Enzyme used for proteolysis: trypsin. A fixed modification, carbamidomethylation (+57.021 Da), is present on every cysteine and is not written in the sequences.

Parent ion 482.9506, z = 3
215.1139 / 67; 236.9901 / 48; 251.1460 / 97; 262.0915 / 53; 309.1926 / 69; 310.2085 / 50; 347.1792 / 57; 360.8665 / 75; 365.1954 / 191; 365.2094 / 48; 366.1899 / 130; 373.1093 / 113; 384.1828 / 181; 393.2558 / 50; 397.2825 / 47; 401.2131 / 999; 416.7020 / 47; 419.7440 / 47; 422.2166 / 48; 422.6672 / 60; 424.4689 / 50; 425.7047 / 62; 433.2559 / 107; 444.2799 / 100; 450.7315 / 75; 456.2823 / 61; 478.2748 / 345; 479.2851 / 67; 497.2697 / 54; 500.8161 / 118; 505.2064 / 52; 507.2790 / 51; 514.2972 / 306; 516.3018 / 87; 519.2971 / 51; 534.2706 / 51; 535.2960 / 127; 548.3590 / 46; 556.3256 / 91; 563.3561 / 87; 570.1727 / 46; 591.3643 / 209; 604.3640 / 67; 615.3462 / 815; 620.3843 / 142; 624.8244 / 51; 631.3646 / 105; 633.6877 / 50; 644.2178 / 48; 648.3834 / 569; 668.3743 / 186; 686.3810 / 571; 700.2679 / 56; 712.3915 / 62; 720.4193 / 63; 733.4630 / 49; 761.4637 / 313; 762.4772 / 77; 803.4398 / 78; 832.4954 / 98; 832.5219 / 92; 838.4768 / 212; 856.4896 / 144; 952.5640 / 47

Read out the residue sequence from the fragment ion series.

With m/z 482.9506 and charge 3+, the precursor has a neutral mass of 1445.830 Da.

y series, read from the C-terminus, beginning at water plus a proton (19.018):
y 401.2131: +382.1953 = residues left unassigned
y 514.2972: +113.0841 = L/I
y 615.3462: +101.0490 = T
y 686.3810: +71.0348 = A
y 856.4896: +170.1086 = tentatively A + V, or G + L/I, order unknown
Gap between the last y ion and the whole peptide (MH+): 590.35 = residues left unassigned

Reading from the N-terminal end, the b series starts at a proton (1.007):
b2 251.1460: +250.1387 = tentatively H + L/I, order unknown
b3 365.1954: +114.0494 = N
b4 478.2748: +113.0794 = L/I
b5 591.3643: +113.0895 = L/I
b6 648.3834: +57.0191 = G
b7 761.4637: +113.0803 = L/I
b8 832.4954: +71.0317 = A

Reading, N- to C-terminus: <250.1387>NLLGLATL<382.1953> (unresolved stretches are given as masses). Any L could be I.

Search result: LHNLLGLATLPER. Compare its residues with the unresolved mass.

LH weighs 250.143, for the gap of 250.1387.
PER weighs 382.196, for the gap of 382.1953.
The peptide's calculated mass is 1445.835 Da.

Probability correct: 0.99
Fragment ions: [(401.21, "y3"), (514.30, "y4"), (615.35, "y5"), (686.38, "y6"), (856.49, "y8"), (251.15, "b2"), (365.20, "b3"), (478.27, "b4"), (591.36, "b5"), (648.38, "b6"), (761.46, "b7"), (832.50, "b8"), (384.18, "y3-NH3"), (497.27, "y4-NH3"), (668.37, "y6-H2O"), (838.48, "y8-H2O"), (419.74, "y8-H2O++"), (347.18, "b3-H2O"), (631.36, "b6-NH3"), (620.38, "a6"), (397.28, "int(LLGL)")]